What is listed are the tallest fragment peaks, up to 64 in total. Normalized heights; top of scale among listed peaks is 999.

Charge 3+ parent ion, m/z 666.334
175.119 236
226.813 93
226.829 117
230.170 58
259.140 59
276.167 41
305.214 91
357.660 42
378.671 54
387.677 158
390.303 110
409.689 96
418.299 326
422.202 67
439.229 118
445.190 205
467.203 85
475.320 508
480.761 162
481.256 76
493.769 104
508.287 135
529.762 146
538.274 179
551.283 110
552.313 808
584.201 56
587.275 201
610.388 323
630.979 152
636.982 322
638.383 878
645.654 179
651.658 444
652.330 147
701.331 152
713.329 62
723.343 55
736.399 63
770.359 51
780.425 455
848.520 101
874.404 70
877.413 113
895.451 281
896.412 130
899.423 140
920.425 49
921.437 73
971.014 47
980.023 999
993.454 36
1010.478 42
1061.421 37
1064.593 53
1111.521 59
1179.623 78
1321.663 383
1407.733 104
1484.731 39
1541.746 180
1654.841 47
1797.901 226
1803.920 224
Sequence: (tmtpro)-LGYPITDDLDIYTR + a calcium ion in place of two protons (+37.947 Da) (site open)
Assignment confidence: 0.90
Labelled peaks: 175.119 = y1; 259.140 = y2-NH3; 276.167 = y2; 305.214 = tag ion; 390.303 = a1; 409.689 = y6++; 418.299 = b1; 422.202 = y3-NH3; 439.229 = y3; 445.190 = int. ITDD; 467.203 = y7++; 475.320 = b2; 552.313 = y4; 610.388 = a3; 638.383 = b3; 848.520 = b5; 1064.593 = b7; 1179.623 = b8

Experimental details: Digestion was done with trypsin. Instrument: Orbitrap Fusion Lumos.